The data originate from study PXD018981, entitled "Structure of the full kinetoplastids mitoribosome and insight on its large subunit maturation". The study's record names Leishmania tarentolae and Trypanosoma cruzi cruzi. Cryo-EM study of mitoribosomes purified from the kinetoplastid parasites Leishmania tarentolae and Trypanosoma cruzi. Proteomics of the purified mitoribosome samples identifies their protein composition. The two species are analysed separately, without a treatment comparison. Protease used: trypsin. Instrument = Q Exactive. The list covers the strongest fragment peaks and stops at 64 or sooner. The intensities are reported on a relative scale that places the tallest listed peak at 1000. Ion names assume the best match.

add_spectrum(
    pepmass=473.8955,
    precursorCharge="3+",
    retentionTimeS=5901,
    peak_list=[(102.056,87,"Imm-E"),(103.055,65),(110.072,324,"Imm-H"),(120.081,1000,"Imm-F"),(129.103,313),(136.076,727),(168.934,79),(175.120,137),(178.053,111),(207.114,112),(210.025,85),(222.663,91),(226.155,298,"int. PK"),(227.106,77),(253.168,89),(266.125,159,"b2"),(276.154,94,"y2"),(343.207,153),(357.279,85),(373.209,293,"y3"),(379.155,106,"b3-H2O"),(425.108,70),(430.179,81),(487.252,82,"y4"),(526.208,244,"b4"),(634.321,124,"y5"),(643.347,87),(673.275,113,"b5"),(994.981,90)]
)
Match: HQMEFLFNPKE, probability 99%
Error: -0.4 ppm | Explained intensity: 54% | Cleavages seen: 7 of 10 | Source protein: LIM zinc-binding domain-containing protein (LtaPh_3003400, A0A640KMA2) | Residues: 210-220 | Neutral mass: 1418.665 Da | Residues the ladder does not order: H1-Q2, M3-E4, K10-E11